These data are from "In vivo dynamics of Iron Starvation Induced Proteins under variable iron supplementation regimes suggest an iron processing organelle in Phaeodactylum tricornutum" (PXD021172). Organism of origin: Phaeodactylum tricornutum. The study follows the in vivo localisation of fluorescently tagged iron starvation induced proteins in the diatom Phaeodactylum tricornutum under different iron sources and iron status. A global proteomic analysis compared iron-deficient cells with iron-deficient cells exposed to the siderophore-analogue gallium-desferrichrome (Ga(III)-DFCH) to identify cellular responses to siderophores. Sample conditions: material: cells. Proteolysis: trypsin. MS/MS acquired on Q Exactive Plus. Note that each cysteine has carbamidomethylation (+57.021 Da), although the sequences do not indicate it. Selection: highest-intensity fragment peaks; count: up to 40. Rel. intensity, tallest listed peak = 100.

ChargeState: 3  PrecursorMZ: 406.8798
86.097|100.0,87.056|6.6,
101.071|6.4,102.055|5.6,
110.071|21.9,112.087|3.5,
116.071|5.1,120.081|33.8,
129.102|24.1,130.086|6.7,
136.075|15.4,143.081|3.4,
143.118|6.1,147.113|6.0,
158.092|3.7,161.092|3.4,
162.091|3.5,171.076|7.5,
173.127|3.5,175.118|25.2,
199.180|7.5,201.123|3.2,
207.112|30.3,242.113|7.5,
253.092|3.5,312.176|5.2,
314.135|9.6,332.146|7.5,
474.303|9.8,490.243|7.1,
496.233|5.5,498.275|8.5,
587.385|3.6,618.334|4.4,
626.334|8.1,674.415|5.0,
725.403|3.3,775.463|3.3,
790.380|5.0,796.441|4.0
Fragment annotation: 175.118 (y1), 312.176 (y2), 498.275 (y4), 626.334 (y5), 725.403 (y6), 796.441 (y7), 158.092 (y1-NH3), 207.112 (a2), 101.071 (Q immonium), 110.071 (H immonium), 112.087 (R-NH3 immonium), 120.081 (F immonium)
Top candidate: SFSTAVQSVHR
Chance of being right: 0.99
Could also be: none in contention
Elemental formula: C52H83N17O17
Error: +1.9 ppm
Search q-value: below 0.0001
Species: Phaeodactylum tricornutum
Neutral mass: 1217.618 Da
Order taken from the database: S1-T4, S8-V9